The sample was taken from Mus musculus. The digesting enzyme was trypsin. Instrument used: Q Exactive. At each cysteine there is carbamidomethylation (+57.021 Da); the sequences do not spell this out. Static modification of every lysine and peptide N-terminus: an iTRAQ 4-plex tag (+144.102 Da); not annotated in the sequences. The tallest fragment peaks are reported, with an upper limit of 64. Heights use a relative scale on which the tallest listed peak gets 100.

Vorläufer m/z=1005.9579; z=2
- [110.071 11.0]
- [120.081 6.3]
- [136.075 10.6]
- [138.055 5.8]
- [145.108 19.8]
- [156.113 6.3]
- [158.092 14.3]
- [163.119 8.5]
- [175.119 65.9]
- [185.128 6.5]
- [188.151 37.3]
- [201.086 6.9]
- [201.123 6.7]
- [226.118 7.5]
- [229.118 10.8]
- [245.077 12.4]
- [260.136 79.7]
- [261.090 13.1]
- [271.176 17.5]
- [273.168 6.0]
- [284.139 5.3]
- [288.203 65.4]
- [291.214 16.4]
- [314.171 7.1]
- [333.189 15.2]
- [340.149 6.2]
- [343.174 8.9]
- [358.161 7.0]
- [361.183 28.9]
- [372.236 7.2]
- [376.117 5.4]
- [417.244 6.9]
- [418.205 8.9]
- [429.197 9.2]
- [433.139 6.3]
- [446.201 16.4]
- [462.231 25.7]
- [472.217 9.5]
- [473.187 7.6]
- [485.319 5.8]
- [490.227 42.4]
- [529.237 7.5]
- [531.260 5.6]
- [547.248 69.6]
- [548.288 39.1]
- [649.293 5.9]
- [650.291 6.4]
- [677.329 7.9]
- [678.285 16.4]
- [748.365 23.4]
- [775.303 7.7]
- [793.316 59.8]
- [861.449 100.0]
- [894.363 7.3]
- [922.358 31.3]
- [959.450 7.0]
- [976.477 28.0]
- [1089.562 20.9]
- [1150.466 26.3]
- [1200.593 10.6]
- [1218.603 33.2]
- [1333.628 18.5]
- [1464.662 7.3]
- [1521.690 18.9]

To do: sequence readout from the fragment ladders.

The precursor, m/z 1005.9579 with charge state 2+, has neutral mass 2009.901 Da.

The y-ion series, read from the C-terminus, with a start of 19.018 (water plus a proton):
y1 175.119: +156.101 = R
y2 288.203: +113.084 = L/I
y3 417.244: +129.041 = E
y4 548.288: +131.044 = M
y5 677.329: +129.041 = E
y6 748.365: +71.036 = A
y7 861.449: +113.084 = L/I
y8 976.477: +115.028 = D
y9 1089.562: +113.085 = L/I
y10 1218.603: +129.041 = E
y11 1333.628: +115.025 = D
y12 1464.662: +131.034 = M
y13 1521.690: +57.028 = G
Between the last y ion and the whole peptide (MH+): 489.22 = an open gap

The b ions, taken from the N-terminus, build up from a proton (1.007):
b1 260.136: +259.129 = D with the terminal +144.10
b2 361.183: +101.047 = T
b3 490.227: +129.044 = E
b4 547.248: +57.021 = G
b5 678.285: +131.037 = M
b6 793.316: +115.031 = D
b7 922.358: +129.042 = E
b9 1150.466: +228.108 = a mass that would fit D + L/I, or E + V, or M + P

The peptide DTEGMDEIDLAEMELR is the match, with a theoretical mass of 2009.904 Da. Note that the steps do not separate L from I.

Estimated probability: 0.99
Fragment matches: 145.11 whole tag; 158.09 y1-NH3; 175.12 y1; 185.13 internal LA; 201.09 internal AE; 201.12 internal ID-CO; 229.12 internal ID; 245.08 internal DE; 260.14 b1; 261.09 internal EM; 271.18 y2-NH3; 288.20 y2; 314.17 internal LAE; 333.19 a2; 340.15 internal DEI-H2O; 343.17 b2-H2O; 358.16 internal DEI; 361.18 b2; 376.12 internal MDE; 417.24 y3; 429.20 internal DLAE; 433.14 internal EGMD; 462.23 a3; 472.22 b3-H2O; 473.19 internal DEID; 490.23 b3; 529.24 b4-H2O; 531.26 y4-NH3; 547.25 b4; 548.29 y4; 650.29 a5; 677.33 y5; 678.29 b5; 748.37 y6; 775.30 b6-H2O; 793.32 b6; 861.45 y7; 894.36 a7; 922.36 b7; 959.45 y8-NH3; 976.48 y8; 1089.56 y9; 1150.47 b9; 1200.59 y10-H2O; 1218.60 y10; 1333.63 y11; 1464.66 y12; 1521.69 y13